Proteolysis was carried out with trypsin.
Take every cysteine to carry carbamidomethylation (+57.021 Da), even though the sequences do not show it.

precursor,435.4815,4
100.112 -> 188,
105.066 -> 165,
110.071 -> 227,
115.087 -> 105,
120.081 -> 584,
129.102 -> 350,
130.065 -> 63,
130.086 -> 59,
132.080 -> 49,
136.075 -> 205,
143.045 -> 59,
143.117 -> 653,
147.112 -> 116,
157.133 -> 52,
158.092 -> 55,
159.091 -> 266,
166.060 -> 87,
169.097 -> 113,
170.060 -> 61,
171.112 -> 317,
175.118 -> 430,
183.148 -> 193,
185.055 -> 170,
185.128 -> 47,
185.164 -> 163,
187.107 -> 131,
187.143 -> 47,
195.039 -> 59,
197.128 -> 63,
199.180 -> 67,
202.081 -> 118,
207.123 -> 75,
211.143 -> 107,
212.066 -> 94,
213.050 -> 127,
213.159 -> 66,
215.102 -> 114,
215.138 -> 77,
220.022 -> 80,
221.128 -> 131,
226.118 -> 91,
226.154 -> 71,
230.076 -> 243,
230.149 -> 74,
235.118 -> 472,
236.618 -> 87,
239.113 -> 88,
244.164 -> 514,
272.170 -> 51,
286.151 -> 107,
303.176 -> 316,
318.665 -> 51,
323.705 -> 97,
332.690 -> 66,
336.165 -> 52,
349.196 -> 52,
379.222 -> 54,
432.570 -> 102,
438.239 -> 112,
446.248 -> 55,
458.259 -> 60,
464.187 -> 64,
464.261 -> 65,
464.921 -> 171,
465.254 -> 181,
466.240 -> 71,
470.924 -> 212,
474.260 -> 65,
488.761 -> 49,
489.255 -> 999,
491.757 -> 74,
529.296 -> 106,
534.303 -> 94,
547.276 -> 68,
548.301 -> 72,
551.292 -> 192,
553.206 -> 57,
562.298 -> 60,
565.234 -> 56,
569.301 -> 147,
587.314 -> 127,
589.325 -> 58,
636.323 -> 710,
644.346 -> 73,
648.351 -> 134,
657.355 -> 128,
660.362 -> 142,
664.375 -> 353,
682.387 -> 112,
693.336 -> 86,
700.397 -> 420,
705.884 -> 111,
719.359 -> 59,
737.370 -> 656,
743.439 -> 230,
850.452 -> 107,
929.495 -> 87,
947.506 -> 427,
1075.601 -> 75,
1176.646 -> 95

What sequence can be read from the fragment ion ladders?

Taking the precursor at m/z 435.4815 with its charge of 4+, we get a neutral mass of 1737.897 Da.

y series read C-terminus first; origin at water plus a proton (19.018):
y1 175.118: +156.100 = R
y2 303.176: +128.058 = Q
y3 489.255: +186.079 = W
y4 636.323: +147.068 = F
y5 737.370: +101.047 = T
y6 850.452: +113.082 = L/I
y7 947.506: +97.054 = P
y8 1075.601: +128.095 = K
y9 1176.646: +101.045 = T
Delta (MH+ - last y): 562.26 = residues left unassigned

These steps get as far as <562.26>TKPLTFWQR, leaving the gaps open. Read L as L or I.

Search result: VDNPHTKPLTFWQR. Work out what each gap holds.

The gap of 562.26 is VDNPH, calculated 562.250.
The whole peptide comes to 1737.895 Da, against 1737.897 measured.

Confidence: very high, 99%
Labelled peaks: 110.071 is imm(H); 120.081 is imm(F); 158.092 is y1-17; 159.091 is imm(W); 175.118 is y1; 183.148 is internal PL-28; 187.107 is a2; 187.143 is internal LT-28; 197.128 is internal LT-18; 202.081 is internal DN-28; 207.123 is internal PH-28; 211.143 is internal PL; 215.102 is b2; 215.138 is internal LT; 226.154 is internal KP; 230.076 is internal DN; 230.149 is internal TK; 235.118 is internal PH; 236.618 is y3-17(2+); 239.113 is internal HT; 286.151 is y2-17; 303.176 is y2; 318.665 is y4(2+); 336.165 is internal PHT; 464.187 is internal DNPH; 464.261 is internal PHTK; 465.254 is y7-18(2+); 470.924 is y11(3+); 474.260 is y7(2+); 489.255 is y3; 529.296 is y8-18(2+); 547.276 is y13(3+); 636.323 is y4; 648.351 is y10-18(2+); 657.355 is y10(2+); 705.884 is y11(2+); 719.359 is y5-18; 737.370 is y5; 850.452 is y6; 929.495 is y7-18; 947.506 is y7; 1075.601 is y8; 1176.646 is y9